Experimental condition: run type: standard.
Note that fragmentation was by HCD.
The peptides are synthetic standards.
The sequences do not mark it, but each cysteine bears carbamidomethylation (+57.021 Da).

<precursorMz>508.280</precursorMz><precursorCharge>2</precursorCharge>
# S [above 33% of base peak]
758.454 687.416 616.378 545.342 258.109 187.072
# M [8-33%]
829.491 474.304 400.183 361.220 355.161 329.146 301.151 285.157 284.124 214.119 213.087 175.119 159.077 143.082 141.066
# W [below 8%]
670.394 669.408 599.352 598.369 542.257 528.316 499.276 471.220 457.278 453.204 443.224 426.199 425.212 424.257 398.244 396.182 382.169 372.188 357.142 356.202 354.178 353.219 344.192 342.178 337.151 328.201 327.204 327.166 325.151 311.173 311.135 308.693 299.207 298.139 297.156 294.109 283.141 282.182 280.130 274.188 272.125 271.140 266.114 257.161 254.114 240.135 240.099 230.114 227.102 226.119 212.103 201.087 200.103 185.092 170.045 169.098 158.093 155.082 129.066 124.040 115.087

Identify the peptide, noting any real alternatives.
GEAAAAALSVR
Reliability: 99%

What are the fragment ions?
115.087 internal-AA-28, 143.082 internal-AA, 158.093 y1-17, 159.077 a2, 175.119 y1, 187.072 b2, 201.087 internal-EA, 214.119 internal-AAA, 230.114 a3, 240.099 b3-18, 254.114 internal-EAA-18, 257.161 y2-17, 258.109 b3, 272.125 internal-EAA, 274.188 y2, 285.157 internal-AAAA, 301.151 a4, 308.693 y6^2, 311.135 b4-18, 327.204 internal-AAAL, 329.146 b4, 344.192 y3-17, 361.220 y3, 372.188 a5, 382.169 b5-18, 400.183 b5, 443.224 a6, 457.278 y4-17, 471.220 b6, 474.304 y4, 499.276 prec-18^2, 528.316 y5-17, 542.257 b7, 545.342 y5, 598.369 y6-18, 599.352 y6-17, 616.378 y6, 669.408 y7-18, 670.394 y7-17, 687.416 y7, 758.454 y8, 829.491 y9

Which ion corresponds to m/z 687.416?
m/z 687.416 is identified as y7, representing the last 7 residues (AAALSVR), charge 1+.

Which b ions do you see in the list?
b2, b3, b4, b5, b6 and b7.

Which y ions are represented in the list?
y1, y2, y3, y4, y5, y6, y7, y8 and y9.